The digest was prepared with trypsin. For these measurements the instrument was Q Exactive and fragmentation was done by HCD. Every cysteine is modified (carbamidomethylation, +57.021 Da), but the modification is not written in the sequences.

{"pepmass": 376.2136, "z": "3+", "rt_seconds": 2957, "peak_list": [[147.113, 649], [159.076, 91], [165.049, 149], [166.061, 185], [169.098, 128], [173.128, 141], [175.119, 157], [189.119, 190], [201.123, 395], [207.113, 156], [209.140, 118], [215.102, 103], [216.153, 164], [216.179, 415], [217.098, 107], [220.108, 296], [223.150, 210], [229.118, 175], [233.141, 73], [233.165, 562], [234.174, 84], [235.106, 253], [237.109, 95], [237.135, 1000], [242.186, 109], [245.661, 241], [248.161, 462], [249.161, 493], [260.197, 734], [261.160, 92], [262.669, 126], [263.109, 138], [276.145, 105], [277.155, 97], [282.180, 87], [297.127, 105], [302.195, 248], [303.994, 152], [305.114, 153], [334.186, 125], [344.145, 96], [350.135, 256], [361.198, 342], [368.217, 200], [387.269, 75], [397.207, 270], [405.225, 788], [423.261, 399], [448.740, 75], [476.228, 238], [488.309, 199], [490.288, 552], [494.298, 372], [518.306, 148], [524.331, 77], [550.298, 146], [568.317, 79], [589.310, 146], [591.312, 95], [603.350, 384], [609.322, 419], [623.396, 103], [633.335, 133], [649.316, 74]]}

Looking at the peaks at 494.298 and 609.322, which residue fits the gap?
A gap of 115.024 fits aspartate (D), residue mass 115.027.

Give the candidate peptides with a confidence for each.
#1 VHPALDAYIK (prob. 0.99)

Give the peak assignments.
147.113: y1; 260.197: y2; 423.261: y3; 494.298: y4; 609.322: y5; 237.135: b2; 334.186: b3; 405.225: b4; 518.306: b5; 633.335: b6; 242.186: y2-H2O; 591.312: y5-H2O; 209.140: a2; 282.180: int PAL; 350.135: int DAY; 397.207: int PALD

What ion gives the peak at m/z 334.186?
m/z 334.186, ion b3, the first 3 residues (VHP), charge 1+.

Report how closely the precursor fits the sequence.
We calculate m/z 376.2134, so the error is +0.6 ppm.